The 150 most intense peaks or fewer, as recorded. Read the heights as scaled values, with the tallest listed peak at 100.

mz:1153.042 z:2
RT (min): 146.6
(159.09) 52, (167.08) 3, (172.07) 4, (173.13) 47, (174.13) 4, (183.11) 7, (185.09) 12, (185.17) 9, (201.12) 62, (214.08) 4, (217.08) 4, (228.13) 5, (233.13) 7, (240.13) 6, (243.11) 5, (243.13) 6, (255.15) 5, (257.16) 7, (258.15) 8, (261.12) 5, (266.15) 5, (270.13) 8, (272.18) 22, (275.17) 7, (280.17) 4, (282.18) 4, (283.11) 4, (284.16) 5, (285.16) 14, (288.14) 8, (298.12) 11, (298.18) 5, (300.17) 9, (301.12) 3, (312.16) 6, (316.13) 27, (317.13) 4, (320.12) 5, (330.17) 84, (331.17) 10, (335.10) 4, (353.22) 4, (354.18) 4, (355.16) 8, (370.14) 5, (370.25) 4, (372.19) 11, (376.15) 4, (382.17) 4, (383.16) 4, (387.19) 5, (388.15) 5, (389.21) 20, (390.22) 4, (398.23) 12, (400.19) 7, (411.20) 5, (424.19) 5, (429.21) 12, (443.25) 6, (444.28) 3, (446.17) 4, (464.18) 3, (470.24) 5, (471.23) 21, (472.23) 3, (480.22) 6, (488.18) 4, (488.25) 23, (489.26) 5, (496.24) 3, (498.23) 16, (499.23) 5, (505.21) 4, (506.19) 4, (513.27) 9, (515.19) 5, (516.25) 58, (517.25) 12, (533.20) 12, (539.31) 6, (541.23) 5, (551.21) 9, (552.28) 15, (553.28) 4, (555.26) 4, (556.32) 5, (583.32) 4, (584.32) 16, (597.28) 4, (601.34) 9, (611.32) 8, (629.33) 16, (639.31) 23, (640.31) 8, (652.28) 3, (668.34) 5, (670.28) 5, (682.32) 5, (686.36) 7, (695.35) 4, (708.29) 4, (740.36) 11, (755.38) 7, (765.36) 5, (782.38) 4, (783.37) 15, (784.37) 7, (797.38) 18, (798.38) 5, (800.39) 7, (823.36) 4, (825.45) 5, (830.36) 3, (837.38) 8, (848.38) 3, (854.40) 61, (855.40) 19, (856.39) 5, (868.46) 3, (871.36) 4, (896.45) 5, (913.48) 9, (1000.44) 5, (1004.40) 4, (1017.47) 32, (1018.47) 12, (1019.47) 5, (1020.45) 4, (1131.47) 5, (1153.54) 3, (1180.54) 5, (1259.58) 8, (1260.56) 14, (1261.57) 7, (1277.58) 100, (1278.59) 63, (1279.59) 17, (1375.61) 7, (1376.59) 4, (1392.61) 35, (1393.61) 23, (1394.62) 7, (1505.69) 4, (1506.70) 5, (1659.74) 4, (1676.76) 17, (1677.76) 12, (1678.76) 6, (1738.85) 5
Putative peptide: SLEWIGNIDPYYGGTSYNQK [0.99]
Modified residues: none; Elemental formula: C105H149N25O34; Share of listed intensity explained: 76%; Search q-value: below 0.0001; Order not shown by the fragments: S1-L2, Q19-K20
Ions assigned:
m/z 275.17: y2
m/z 389.21: y3
m/z 552.28: y4
m/z 639.31: y5
m/z 740.36: y6
m/z 797.38: y7
m/z 854.40: y8
m/z 1017.47: y9
m/z 1180.54: y10
m/z 1277.58: y11
m/z 1392.61: y12
m/z 1505.69: y13
m/z 1676.76: y15
m/z 201.12: b2
m/z 330.17: b3
m/z 516.25: b4
m/z 629.33: b5
m/z 686.36: b6
m/z 800.39: b7
m/z 913.48: b8
m/z 257.16: y2-H2O
m/z 258.15: y2-NH3
m/z 372.19: y3-NH3
m/z 837.38: y8-NH3
m/z 1000.44: y9-NH3
m/z 1259.58: y11-H2O
m/z 1260.56: y11-NH3
m/z 1659.74: y15-NH3
m/z 830.36: y15-NH3++
m/z 183.11: b2-H2O
m/z 312.16: b3-H2O
m/z 498.23: b4-H2O
m/z 611.32: b5-H2O
m/z 668.34: b6-H2O
m/z 782.38: b7-H2O
m/z 783.37: b7-NH3
m/z 896.45: b8-NH3
m/z 173.13: a2
m/z 488.25: a4
m/z 601.34: a5
m/z 172.07: GN internal
m/z 228.13: NI internal
m/z 233.13: PY-CO internal
m/z 243.11: NQ internal
m/z 243.13: LE internal
m/z 261.12: PY internal
m/z 272.18: WI-CO internal
m/z 285.16: IGN internal
m/z 288.14: EW-CO internal
m/z 298.12: EW-H2O internal
m/z 300.17: WI internal
m/z 316.13: EW internal
m/z 376.15: DPY internal
m/z 400.19: GNID internal
m/z 411.20: LEW-H2O internal
m/z 424.19: PYY internal
m/z 429.21: LEW internal
m/z 159.09: immonium W
m/z 174.13: a2 isotope
m/z 317.13: EW internal isotope
m/z 331.17: b3 isotope
m/z 390.22: y3 isotope
m/z 489.26: a4 isotope
m/z 499.23: b4-H2O isotope
m/z 517.25: b4 isotope
m/z 553.28: y4 isotope
m/z 640.31: y5 isotope
m/z 784.37: b7-NH3 isotope
m/z 798.38: y7 isotope
m/z 855.40: y8 isotope
m/z 1018.47: y9 isotope
m/z 1019.47: y9 2nd isotope
m/z 1261.57: y11-NH3 isotope
m/z 1278.59: y11 isotope
m/z 1279.59: y11 2nd isotope
m/z 1393.61: y12 isotope
m/z 1506.70: y13 isotope
m/z 1677.76: y15 isotope
m/z 1678.76: y15 2nd isotope

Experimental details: Protease for the digest: trypsin. Fragmentation was carried out by HCD, with Q Exactive HF as the instrument.